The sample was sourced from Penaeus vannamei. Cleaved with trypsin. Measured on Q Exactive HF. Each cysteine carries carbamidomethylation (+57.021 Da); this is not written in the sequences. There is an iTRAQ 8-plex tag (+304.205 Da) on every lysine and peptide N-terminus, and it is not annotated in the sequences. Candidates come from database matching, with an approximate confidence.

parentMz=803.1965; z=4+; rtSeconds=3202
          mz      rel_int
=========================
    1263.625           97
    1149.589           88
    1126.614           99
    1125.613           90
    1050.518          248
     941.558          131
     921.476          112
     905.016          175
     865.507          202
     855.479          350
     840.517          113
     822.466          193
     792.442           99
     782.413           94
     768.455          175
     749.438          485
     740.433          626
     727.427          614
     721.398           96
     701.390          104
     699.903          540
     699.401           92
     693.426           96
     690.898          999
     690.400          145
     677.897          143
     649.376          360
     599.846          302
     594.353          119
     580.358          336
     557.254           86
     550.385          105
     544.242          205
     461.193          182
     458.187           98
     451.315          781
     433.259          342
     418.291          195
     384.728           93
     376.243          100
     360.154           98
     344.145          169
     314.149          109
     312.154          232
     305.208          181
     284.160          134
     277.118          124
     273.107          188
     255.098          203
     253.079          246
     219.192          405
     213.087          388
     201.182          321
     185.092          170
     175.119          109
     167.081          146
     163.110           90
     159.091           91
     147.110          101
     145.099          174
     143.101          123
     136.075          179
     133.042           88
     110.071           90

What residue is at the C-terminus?
Residue: lysine (K).

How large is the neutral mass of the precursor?
3208.757 Da [(m/z − 1.00728) × 4].

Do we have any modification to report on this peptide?
Nope.

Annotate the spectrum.
451.315 -> y1 | 580.358 -> y2 | 727.427 -> y3 | 840.517 -> y4 | 941.558 -> y5 | 599.846 -> b6^2 | 649.376 -> b7^2 | 699.903 -> b8^2 | 749.438 -> b9^2 | 855.479 -> b11^2 | 905.016 -> b12^2 | 690.898 -> b8-H2O^2 | 740.433 -> b9-H2O^2 | 167.081 -> int. PS-H2O | 185.092 -> int. PS | 213.087 -> int. PD | 277.118 -> int. FE | 284.160 -> int. VPS | 312.154 -> int. VPD

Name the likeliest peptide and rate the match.
KSSESAVTVPDVPSFETLFEK
Posterior probability: 99%

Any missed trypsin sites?
The missed-cleavage count is 1, with no cut after K1.

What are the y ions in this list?
y1, y2, y3, y4 and y5.

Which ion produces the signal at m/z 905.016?
The ion observed at m/z 905.016 is b12^2. It represents the first 12 residues (KSSESAVTVPDV), charge 2+.